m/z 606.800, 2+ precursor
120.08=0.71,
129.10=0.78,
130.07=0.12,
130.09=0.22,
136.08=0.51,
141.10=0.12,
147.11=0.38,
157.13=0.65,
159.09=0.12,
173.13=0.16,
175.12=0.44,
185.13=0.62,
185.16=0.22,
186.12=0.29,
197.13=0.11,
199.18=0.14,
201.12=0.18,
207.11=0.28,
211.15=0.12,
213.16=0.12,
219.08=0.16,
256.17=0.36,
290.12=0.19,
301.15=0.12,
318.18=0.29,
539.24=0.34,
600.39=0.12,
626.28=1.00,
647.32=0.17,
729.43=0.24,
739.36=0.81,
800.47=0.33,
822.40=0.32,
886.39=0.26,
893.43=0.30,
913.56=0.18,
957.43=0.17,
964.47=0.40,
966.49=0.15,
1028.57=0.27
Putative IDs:
1. ALAAM[Oxidation]ISGFC[Carbamidomethyl]R, probability 0.99
Mods: oxidation on M5 and carbamidomethylation on C10; Calculated monoisotopic mass: 1211.5791 Da; Order taken from the database: A1-L2, G8-C10
Fragment assignments: 175.12 = y1 +R; 539.24 = y4 +GFC[Carbamidomethyl]; 626.28 = y5 +S; 739.36 = y6 +I; 886.39 = y7 +M[Oxidation]; 957.43 = y8 +A; 185.13 = b2 +AL; 256.17 = b3 +A; 822.40 = y7-CH4SO; 893.43 = y8-CH4SO; 964.47 = y9-CH4SO; 157.13 = a2; 173.13 = int. IS-CO; 201.12 = int. IS; 219.08 = int. AM[Oxidation]; 290.12 = int. AAM[Oxidation]; 120.08 = imm. F

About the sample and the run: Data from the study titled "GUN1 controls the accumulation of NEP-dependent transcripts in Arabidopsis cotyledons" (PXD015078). Source organism: Arabidopsis thaliana. Experimental condition: strain: Col-0; genotype: wild type; material: seedlings (cotyledons); treatment: none (no lincomycin); time: 6 days after sowing; extract: soluble protein fraction. enzyme=trypsin. MS/MS acquired on Q Exactive.